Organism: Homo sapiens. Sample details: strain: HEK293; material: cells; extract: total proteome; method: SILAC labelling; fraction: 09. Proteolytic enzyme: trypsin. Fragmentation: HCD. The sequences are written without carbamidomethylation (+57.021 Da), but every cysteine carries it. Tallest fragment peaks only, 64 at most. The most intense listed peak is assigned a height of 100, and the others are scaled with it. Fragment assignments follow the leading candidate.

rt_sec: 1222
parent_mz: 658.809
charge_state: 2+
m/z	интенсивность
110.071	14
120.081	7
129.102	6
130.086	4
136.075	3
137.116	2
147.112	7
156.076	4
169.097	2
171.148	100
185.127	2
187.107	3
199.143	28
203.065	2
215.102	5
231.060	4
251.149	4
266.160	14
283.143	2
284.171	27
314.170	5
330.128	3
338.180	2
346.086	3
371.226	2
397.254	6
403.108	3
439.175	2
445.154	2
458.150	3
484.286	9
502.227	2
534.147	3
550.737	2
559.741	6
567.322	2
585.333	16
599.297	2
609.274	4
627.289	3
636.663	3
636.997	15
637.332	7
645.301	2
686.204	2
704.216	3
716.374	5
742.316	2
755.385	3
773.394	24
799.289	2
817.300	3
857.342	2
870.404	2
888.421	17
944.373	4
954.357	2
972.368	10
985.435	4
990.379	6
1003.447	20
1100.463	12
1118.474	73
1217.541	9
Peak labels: Imm-H 110.071, y1-H2O 129.102, y1-NH3 130.086, y1 147.112, a2 171.148, internal-VD-CO 187.107, b2 199.143, internal-DD-CO 203.065, internal-VD 215.102, internal-DD 231.060, internal-LH 251.149, y2-H2O 266.160, y2 284.171, b3 314.170, internal-VDD 330.128, internal-SLH 338.180, internal-DDD 346.086, y3 397.254, internal-DDDG 403.108, internal-VDDD 445.154, y4 484.286, y9²⁺ 502.227, y10-H2O²⁺ 550.737, y10²⁺ 559.741, y5-H2O 567.322, y5 585.333, y11²⁺ 609.274, y6 716.374, y7-H2O 755.385, y7 773.394, y8-H2O 870.404, y8 888.421, y9-H2O 985.435, y9 1003.447, y10-H2O 1100.463, y10 1118.474, y11 1217.541
Matches: {"VVDDDGMTSLHK": 0.99}
Molecular formula: C54H89N15O21S; Theoretical neutral mass: 1315.6078 Da; Share of listed intensity explained: 82%; Cleavages seen: 11 of 11; Taxon: Homo sapiens; Neutral mass: 1315.603 Da